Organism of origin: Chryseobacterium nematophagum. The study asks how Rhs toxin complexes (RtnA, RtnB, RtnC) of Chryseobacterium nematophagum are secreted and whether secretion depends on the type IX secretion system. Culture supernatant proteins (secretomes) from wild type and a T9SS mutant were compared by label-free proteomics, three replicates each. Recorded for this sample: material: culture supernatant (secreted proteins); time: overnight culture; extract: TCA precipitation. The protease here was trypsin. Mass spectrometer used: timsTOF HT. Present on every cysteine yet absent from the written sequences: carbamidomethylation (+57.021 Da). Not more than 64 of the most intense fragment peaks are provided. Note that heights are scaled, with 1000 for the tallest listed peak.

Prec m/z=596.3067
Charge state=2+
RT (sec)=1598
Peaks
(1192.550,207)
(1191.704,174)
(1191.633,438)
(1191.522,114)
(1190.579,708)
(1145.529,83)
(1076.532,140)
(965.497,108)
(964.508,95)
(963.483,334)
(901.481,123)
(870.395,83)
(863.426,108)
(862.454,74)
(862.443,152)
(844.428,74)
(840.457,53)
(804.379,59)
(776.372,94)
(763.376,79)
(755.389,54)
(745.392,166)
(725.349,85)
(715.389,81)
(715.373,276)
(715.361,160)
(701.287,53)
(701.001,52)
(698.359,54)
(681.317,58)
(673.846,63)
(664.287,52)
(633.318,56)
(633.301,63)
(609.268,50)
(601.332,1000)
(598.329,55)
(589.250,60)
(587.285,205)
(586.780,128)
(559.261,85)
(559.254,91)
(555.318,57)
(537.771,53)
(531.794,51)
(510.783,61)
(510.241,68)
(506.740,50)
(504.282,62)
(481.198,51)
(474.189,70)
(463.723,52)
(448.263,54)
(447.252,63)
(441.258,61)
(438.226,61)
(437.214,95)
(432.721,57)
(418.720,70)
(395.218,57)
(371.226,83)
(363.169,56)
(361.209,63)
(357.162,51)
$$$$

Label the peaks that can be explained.
447.252	y(4)
504.282	y(5) +G
601.332	y(6) +P
715.373	y(7) +N
862.443	y(8) +F
963.483	y(9) +T
698.359	y(7)-NH3
844.428	y(8)-H2O
537.771	y(10)-H2O 2+
363.169	internal TFN

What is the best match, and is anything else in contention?
VETFNPGNSVK (99%)

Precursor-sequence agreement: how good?
Referenced to the computed m/z of 596.3039, the error is +4.8 ppm.